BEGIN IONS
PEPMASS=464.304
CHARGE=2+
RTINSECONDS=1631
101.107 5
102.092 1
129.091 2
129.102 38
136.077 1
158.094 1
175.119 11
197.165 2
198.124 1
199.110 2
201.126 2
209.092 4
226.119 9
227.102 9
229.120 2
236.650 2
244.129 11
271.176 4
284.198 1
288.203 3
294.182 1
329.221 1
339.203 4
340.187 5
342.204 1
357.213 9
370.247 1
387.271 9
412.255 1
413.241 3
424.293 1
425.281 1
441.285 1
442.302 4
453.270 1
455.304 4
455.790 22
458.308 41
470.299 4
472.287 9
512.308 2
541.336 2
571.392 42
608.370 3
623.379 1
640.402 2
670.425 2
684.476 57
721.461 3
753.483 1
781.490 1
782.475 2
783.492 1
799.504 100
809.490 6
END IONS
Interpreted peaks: 175.12 = y_1 +R, 288.20 = y_2 +L, 387.27 = y_3 +V, 458.31 = y_4 +A, 571.39 = y_5 +L, 684.48 = y_6 +L, 799.50 = y_7 +D, 244.13 = b_2 +KD, 357.21 = b_3 +L, 470.30 = b_4 +L, 541.34 = b_5 +A, 640.40 = b_6 +V, 753.48 = b_7 +L, 158.09 = y_1-17, 370.25 = y_3-17, 441.29 = y_4-17, 781.49 = y_7-18, 782.48 = y_7-17, 226.12 = b_2-18, 227.10 = b_2-17, 339.20 = b_3-18, 340.19 = b_3-17, 453.27 = b_4-17, 623.38 = b_6-17, 101.11 = a_1, 329.22 = a_3, 442.30 = a_4, 455.79 = p-17^2, 229.12 = int(DL), 284.20 = int(LAV), 342.20 = int(DLL), 413.24 = int(DLLA)
Peptide matches:
  KDLLAVLR, 99%
Molecular formula: C42H78N12O11
Calculated monoisotopic mass: 926.5913 Da
Intensity explained: 80%
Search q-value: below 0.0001
Observed mass: 926.593 Da
Order taken from the database: none

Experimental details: Sampled organism(s): Akkermansia muciniphila ATCC BAA-835. Experimental condition: strain: MucT (ATCC BAA-835); material: cells; medium: basal medium; treatment: vehicle control; time: 12 h. Proteins were digested with trypsin. Spectra were recorded on Orbitrap Exploris 480 using HCD fragmentation.